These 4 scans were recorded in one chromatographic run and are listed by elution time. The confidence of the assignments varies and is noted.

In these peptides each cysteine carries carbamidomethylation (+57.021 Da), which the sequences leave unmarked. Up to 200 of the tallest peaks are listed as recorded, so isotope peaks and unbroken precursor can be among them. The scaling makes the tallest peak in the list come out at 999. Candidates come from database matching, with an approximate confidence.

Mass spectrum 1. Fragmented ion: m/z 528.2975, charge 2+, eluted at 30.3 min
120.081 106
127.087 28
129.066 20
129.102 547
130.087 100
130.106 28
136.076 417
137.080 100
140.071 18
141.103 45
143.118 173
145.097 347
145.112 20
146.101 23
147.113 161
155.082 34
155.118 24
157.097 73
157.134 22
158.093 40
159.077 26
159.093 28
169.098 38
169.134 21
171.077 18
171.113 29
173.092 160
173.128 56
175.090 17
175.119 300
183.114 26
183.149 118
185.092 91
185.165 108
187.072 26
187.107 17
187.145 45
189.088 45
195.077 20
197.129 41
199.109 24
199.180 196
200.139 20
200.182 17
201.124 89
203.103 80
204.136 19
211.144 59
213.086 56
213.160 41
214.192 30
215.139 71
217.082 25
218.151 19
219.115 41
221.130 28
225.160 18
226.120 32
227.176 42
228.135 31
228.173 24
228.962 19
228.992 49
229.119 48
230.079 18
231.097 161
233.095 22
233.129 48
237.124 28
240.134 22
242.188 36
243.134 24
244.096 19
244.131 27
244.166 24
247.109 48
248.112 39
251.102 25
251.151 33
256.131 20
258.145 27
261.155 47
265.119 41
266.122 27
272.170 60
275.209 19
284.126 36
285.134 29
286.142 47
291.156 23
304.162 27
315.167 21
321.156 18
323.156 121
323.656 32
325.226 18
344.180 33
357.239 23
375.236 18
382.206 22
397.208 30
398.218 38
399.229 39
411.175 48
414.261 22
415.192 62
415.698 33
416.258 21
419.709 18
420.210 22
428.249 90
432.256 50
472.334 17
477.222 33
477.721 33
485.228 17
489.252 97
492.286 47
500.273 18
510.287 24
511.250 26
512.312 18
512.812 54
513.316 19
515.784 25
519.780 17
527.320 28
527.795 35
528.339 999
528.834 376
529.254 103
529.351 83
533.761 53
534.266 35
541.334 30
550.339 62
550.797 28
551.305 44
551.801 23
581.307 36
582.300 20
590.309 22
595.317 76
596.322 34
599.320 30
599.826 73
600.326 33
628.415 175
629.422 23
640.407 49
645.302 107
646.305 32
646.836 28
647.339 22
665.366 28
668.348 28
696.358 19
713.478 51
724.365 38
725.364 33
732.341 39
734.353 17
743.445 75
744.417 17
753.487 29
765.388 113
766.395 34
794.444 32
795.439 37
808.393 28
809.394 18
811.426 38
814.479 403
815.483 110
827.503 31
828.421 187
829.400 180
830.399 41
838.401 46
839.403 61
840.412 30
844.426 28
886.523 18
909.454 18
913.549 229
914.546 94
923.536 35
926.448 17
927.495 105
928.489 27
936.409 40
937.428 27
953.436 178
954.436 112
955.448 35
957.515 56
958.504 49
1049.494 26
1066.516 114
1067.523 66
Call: KVYDLVYR [0.75]
Peak identities: Y immonium at 136.076, Y immonium isotope at 137.080, y1-NH3 at 158.093, y1 at 175.119, b2-NH3 at 211.144, b2 at 228.173, y2-NH3 at 321.156, p-NH3^2 at 519.780, y4 at 550.339, y5 at 665.366, y6 at 828.421, y7 at 927.495

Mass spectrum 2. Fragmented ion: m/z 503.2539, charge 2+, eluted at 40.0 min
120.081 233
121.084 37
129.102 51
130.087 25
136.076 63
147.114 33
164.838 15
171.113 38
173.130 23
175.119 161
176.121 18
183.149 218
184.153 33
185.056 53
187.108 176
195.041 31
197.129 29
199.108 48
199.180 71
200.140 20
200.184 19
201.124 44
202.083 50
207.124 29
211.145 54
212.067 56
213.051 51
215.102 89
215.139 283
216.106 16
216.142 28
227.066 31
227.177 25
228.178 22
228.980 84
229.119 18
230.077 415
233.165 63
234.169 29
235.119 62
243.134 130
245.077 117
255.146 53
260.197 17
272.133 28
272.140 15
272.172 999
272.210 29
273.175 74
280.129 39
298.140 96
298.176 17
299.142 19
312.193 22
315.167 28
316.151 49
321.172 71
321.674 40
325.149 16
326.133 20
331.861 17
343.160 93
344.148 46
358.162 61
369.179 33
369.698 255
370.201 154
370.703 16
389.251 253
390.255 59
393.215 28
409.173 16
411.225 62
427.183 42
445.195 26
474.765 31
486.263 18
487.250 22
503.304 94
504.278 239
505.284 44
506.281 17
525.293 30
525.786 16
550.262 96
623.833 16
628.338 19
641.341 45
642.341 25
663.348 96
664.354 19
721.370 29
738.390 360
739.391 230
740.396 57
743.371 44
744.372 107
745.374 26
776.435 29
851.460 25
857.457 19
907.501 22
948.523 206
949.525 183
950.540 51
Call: DNLIYDPR [0.40] / DNLLYDPR [0.40]
Peak identities (best match): Y immonium at 136.076, y1 at 175.119, y1 isotope at 176.121, a2 at 202.083, b2-H2O at 212.067, b2-NH3 at 213.051, b2 at 230.077, y2-NH3 at 255.146, y2 at 272.172, y2 isotope at 273.175, a3 at 315.167, b3-H2O at 325.149, b3-NH3 at 326.133, b3 at 343.160, y4 at 550.262, y5 at 663.348, y5 isotope at 664.354, y6 at 776.435
Likely interfering peptide: IEDVTPIPHDTIR (3+, m/z 502.60): b2 at 243.134, b3 at 358.162, y3 at 389.251, y4 at 504.278, y5 at 641.341, y6 at 738.390, y8 at 948.523

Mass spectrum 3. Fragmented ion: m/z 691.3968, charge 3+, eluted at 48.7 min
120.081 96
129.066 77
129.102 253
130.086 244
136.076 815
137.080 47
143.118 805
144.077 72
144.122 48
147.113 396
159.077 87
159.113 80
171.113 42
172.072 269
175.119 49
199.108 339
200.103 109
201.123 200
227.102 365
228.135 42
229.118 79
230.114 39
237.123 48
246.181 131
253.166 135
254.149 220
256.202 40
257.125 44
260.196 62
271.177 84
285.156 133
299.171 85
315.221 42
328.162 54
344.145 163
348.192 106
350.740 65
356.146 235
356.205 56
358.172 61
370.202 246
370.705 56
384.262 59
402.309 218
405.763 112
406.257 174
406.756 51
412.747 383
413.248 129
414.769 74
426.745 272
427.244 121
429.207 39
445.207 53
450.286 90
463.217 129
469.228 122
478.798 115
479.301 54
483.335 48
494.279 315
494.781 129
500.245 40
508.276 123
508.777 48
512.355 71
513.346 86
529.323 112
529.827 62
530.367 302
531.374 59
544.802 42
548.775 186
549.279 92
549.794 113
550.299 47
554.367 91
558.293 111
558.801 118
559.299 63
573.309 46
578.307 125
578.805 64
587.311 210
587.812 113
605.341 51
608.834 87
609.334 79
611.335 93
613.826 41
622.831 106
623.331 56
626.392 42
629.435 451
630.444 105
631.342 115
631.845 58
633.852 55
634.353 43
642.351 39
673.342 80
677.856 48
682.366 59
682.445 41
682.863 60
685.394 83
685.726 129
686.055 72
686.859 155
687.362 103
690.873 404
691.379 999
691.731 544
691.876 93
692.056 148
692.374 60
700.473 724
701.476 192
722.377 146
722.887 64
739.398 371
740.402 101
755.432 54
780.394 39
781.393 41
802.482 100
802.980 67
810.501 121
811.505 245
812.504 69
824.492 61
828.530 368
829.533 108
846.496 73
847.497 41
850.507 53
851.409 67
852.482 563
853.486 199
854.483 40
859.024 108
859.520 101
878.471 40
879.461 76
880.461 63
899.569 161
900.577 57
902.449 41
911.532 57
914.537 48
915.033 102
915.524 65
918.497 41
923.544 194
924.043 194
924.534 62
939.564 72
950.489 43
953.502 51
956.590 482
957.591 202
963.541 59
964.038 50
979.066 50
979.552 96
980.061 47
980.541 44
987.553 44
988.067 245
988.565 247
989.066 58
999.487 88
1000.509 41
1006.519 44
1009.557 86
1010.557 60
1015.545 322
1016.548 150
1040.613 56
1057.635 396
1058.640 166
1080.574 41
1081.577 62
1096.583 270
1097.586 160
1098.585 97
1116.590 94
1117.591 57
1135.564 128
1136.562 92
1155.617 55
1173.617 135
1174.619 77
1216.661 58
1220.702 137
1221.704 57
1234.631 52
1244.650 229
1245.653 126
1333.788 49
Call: AGAVLCTKTLELGIDVGKVK [0.75]
Peak identities: b2 at 129.066, y1-H2O at 129.102, y1-NH3 at 130.086, y1 at 147.113, b3 at 200.103, y2 at 246.181, a4 at 271.177, b4 at 299.171, y5-NH3 at 513.346, y10^2 at 529.323, y10^2 isotope at 529.827, y5 at 530.367, y5 isotope at 531.374, b7 at 673.342, p-H2O^3 at 685.394, p-NH3^3 at 685.726, p-NH3^3 isotope at 686.055, b19^2 at 963.541, b19^2 isotope at 964.038, y10 at 1057.635, y10 isotope at 1058.640

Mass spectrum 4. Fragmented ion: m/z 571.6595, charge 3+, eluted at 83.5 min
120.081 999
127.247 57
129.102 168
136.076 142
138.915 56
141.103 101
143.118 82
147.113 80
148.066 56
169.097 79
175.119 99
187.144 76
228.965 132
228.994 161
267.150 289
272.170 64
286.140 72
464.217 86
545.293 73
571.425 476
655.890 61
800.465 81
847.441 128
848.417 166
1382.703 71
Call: no confident match

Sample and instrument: Sample conditions: organism: Metallosphaera javensis; material: whole cells; treatment: none (host monoculture). The protease here was trypsin. The peptide ions were fragmented by HCD; the mass spectrometer was Orbitrap Exploris 480.